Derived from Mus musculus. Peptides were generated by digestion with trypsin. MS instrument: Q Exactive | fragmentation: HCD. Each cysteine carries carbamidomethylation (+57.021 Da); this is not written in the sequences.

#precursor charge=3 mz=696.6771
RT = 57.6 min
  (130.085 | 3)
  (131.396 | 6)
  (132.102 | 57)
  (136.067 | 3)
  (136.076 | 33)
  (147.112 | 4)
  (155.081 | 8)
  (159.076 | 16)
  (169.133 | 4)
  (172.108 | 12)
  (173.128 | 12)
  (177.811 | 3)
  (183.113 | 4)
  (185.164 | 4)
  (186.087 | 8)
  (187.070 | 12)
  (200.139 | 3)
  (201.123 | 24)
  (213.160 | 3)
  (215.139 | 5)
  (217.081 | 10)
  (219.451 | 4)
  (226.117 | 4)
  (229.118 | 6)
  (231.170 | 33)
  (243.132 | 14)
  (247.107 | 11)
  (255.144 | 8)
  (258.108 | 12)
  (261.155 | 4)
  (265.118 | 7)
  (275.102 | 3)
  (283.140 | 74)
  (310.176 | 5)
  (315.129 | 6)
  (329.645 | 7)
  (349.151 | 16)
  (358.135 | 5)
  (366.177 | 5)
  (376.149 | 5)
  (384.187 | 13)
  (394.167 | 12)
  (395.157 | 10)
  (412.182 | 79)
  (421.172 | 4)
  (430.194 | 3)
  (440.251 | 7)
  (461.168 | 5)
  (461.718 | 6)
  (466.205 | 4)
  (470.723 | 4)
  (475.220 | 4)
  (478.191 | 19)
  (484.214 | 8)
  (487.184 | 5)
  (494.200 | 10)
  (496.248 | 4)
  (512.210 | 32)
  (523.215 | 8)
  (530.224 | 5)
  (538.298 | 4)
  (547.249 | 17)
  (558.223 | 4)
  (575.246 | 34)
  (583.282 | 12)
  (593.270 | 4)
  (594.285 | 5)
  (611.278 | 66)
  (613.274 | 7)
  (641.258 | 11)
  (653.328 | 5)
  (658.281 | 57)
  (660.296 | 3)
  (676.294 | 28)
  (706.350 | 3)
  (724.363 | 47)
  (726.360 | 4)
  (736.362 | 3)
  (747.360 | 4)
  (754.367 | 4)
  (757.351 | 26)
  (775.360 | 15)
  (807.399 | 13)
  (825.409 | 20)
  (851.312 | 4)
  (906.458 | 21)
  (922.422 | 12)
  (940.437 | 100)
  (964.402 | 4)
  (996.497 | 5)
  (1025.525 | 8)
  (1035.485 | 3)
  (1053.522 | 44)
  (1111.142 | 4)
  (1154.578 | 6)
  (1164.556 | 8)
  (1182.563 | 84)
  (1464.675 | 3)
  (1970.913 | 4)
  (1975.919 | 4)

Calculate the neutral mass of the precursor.
In daltons, 2087.009, from (m/z − 1.00728) × 3.

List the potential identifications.
1. DATSHVLTDLEPGQEYTVL | 99%

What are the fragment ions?
  132.102 y1
  231.170 y2
  906.458 y8
  187.070 b2
  512.210 b5
  611.278 b6
  724.363 b7
  825.409 b8
  940.437 b9
  470.723 b9 2+
  1053.522 b10
  1182.563 b11
  213.160 y2-H2O
  494.200 b5-H2O
  593.270 b6-H2O
  706.350 b7-H2O
  807.399 b8-H2O
  922.422 b9-H2O
  461.718 b9-H2O 2+
  1164.556 b11-H2O
  159.076 a2
  484.214 a5
  583.282 a6
  1025.525 a10
  155.081 int(PG)
  173.128 int(TV-CO)
  183.113 int(TV-H2O)
  186.087 int(GQ)
  201.123 int(TV)
  215.139 int(LT)
  217.081 int(TD)
  229.118 int(DL)
  243.132 int(LE)
  247.107 int(YT-H2O)
  258.108 int(QE)
  265.118 int(YT)
  283.140 int(PGQ)
  315.129 int(GQE)
  412.182 int(EPGQ)
  421.172 int(QEY)
  478.191 int(GQEY)
  575.246 int(PGQEY)
  676.294 int(PGQEYT)
  136.076 immonium Y

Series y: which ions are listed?
y1, y2 and y8.

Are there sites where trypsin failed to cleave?
Zero missed sites.

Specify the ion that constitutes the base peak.
Peak m/z 940.437 -> b9: the first 9 residues (DATSHVLTD), charge 1+.